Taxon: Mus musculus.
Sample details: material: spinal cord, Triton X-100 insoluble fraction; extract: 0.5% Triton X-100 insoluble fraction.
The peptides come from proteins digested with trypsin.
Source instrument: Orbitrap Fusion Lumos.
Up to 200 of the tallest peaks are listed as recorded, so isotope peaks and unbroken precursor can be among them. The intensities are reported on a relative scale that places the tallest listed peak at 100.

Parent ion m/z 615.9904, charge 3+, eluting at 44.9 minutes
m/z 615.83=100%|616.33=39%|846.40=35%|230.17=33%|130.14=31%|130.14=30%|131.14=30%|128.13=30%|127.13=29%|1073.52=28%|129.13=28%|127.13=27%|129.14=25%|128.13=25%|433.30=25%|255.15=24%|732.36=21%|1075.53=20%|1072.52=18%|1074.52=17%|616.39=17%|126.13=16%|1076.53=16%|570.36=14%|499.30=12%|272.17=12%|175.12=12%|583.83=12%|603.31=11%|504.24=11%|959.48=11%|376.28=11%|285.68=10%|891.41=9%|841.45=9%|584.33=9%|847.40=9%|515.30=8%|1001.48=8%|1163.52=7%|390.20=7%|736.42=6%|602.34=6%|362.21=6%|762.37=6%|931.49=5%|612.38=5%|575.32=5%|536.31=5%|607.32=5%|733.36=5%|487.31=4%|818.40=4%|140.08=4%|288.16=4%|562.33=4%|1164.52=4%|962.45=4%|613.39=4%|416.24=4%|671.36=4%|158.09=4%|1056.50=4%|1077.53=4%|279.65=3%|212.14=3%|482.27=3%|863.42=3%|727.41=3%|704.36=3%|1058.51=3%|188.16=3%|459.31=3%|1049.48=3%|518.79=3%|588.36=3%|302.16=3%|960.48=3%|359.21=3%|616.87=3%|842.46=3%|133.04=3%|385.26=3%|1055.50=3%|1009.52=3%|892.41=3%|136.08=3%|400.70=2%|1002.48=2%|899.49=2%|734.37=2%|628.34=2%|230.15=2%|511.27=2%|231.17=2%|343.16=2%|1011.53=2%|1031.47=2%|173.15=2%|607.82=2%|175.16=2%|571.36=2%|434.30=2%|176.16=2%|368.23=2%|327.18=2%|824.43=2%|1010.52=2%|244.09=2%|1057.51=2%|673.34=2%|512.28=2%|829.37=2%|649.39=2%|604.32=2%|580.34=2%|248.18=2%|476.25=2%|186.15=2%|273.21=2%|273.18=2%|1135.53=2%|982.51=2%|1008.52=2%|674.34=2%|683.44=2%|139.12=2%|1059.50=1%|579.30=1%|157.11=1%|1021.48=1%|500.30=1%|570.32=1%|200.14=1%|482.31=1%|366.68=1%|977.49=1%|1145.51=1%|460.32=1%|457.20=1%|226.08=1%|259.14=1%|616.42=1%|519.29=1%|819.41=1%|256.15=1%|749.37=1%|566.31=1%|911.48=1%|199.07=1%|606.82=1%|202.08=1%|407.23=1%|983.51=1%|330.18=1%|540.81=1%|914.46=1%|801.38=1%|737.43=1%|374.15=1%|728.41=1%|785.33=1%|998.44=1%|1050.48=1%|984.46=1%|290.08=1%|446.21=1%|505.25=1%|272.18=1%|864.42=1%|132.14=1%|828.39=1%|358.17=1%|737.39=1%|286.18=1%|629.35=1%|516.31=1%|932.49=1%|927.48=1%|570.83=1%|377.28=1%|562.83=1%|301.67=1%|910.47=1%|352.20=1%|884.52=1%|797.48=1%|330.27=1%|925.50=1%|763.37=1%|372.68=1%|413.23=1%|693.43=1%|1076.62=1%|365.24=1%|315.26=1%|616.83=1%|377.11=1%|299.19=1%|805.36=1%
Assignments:
- 376.28: y1
- 433.30: y2
- 570.36: y3
- 285.68: y3^2+
- 683.44: y4
- 797.48: y5
- 884.52: y6
- 359.21: b1
- 416.24: b2
- 515.30: b3
- 602.34: b4
- 762.37: b5
- 891.41: b6
- 962.45: b7
- 1049.48: b8
- 1163.52: b9
- 1031.47: b8-H2O
- 1145.51: b9-H2O
- 487.31: a3
- 734.37: a5
- 863.42: a6
- 1021.48: a8
- 1135.53: a9
- 377.11: internal SC(cam)E
- 133.04: immonium C(cam)
- 230.17: cleaved tag
- 126.13: tag reporter
- 127.13: tag reporter
- 127.13: tag reporter
- 128.13: tag reporter
- 128.13: tag reporter
- 129.13: tag reporter
- 129.14: tag reporter
- 130.14: tag reporter
- 130.14: tag reporter
- 131.14: tag reporter
- 132.14: tag reporter isotope
- 231.17: cleaved tag isotope
- 286.18: y3^2+ isotope
- 377.28: y1 isotope
- 434.30: y2 isotope
- 516.31: b3 isotope
- 571.36: y3 isotope
- 763.37: b5 isotope
- 864.42: a6 isotope
- 892.41: b6 isotope
- 1050.48: b8 isotope
- 1164.52: b9 isotope
Possible sequences:
1) (tmt)-EGVSC(cam)EASNIHGK(tmt) (0.99)
Elemental formula: C71[13C]8H130N20[15N]2O26S; Calculated monoisotopic mass: 1844.9456 Da; Precursor error: +2.0 ppm; Explained intensity: 39%; Bonds covered: 12 of 12; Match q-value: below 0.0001; Neutral mass: 1844.949 Da; Residues whose order the peaks leave open: none